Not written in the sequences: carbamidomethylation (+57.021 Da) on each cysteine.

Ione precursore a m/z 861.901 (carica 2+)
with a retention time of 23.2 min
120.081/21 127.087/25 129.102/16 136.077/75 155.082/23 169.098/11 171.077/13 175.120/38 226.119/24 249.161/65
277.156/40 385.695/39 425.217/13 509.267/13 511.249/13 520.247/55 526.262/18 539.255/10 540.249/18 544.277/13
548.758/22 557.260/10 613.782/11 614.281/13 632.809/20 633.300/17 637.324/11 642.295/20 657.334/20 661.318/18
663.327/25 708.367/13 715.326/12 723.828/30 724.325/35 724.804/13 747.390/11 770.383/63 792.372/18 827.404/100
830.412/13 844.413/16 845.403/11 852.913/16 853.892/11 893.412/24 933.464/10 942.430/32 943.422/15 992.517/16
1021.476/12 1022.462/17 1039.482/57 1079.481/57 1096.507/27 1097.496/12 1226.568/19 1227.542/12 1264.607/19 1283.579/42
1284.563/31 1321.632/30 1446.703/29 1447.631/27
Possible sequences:
  YLYGFGETEHTSYR [very high, 99%]
Modified residues: none
Chemical formula: C79H107N19O25
Matched intensity: 38%
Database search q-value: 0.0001
Protein's organism: Homo sapiens
Measured neutral mass: 1721.787 Da
Peak identities: 136.077 = imm Y, 249.161 = a2, 1079.481 = y9, 1283.579 = y11, 277.156 = b2, 175.120 = y1, 724.325 = y12^2 13C, 723.828 = y12^2, 663.327 = y5, 893.412 = y7, 120.081 = imm F, 642.295 = y11^2, 1226.568 = y10, 540.249 = y9^2, 526.262 = y4, 792.372 = y6, 1022.462 = y8, 425.217 = y3, 614.281 = y10^2 13C, 613.782 = y10^2

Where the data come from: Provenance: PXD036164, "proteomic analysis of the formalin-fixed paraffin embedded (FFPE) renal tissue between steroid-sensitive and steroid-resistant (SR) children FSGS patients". Sampled organism(s): Homo sapiens. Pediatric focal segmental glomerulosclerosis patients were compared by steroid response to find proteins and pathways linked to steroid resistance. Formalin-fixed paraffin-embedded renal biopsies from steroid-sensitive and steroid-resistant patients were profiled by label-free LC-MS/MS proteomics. Experimental condition: material: kidney biopsy, formalin-fixed paraffin-embedded; clinical group: focal segmental glomerulosclerosis (children). Cleavage enzyme: trypsin. MS/MS on Q Exactive HF, fragmentation by HCD.